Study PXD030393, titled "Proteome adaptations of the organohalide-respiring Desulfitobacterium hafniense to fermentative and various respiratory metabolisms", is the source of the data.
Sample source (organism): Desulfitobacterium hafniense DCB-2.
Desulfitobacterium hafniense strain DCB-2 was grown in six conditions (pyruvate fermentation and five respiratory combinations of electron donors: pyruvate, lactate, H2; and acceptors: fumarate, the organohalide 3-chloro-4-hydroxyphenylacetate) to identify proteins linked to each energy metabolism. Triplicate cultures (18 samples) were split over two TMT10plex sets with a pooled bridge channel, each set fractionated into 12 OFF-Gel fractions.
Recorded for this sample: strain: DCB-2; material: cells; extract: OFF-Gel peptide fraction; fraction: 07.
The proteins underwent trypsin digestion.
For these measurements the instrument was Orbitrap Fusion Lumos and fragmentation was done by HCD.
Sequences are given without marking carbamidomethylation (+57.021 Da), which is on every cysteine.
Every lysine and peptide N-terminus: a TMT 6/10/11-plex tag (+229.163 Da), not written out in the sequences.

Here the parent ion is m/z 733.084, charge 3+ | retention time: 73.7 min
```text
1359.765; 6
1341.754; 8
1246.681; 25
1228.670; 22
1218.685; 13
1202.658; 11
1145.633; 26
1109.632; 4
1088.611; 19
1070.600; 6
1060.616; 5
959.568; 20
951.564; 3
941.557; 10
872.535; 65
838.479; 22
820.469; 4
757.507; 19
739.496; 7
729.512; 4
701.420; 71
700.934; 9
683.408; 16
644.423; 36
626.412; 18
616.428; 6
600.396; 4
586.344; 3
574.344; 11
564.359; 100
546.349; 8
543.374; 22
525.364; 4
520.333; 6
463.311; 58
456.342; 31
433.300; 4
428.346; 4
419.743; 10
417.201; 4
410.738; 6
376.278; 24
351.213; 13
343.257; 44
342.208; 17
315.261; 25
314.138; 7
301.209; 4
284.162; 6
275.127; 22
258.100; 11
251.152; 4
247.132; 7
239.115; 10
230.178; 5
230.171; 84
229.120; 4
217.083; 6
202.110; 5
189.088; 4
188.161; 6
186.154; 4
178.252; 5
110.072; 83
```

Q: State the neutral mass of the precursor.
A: Multiplying (m/z − 1.00728) by 3 gives a neutral mass of 2196.230 Da.

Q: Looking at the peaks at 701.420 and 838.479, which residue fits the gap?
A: The match is histidine (H): gap 137.059, residue mass 137.059.

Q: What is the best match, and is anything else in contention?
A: IISTLDSEGTIHHTSK, 0.99

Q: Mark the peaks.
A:
m/z 110.072: imm. H
m/z 189.088: internal ST
m/z 217.083: internal SE
m/z 229.120: internal LD
m/z 230.171: tag ion
m/z 239.115: internal HT
m/z 247.132: internal HH-CO
m/z 251.152: internal IH
m/z 275.127: internal HH
m/z 315.261: a1
m/z 342.208: y4-H2O 2+
m/z 343.257: b1
m/z 351.213: y4 2+
m/z 376.278: y1
m/z 410.738: y5-H2O 2+
m/z 417.201: internal STLD
m/z 419.743: y5 2+
m/z 428.346: a2
m/z 456.342: b2
m/z 463.311: y2
m/z 525.364: b3-H2O
m/z 543.374: b3
m/z 546.349: y3-H2O
m/z 564.359: y3
m/z 616.428: a4
m/z 626.412: b4-H2O
m/z 644.423: b4
m/z 683.408: y4-H2O
m/z 701.420: y4
m/z 729.512: a5
m/z 739.496: b5-H2O
m/z 757.507: b5
m/z 820.469: y5-H2O
m/z 838.479: y5
m/z 872.535: b6
m/z 941.557: b7-H2O
m/z 951.564: y6
m/z 959.568: b7
m/z 1060.616: a8
m/z 1070.600: b8-H2O
m/z 1088.611: b8
m/z 1109.632: y8
m/z 1145.633: b9
m/z 1218.685: a10
m/z 1228.670: b10-H2O
m/z 1246.681: b10
m/z 1341.754: b11-H2O
m/z 1359.765: b11

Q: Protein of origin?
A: 2-dehydropantoate 2-reductase (Dhaf_0294, B8G0U3), residues 127 to 142.

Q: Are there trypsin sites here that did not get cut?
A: None present.

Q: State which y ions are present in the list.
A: y1, y2, y3, y4, y5, y6 and y8.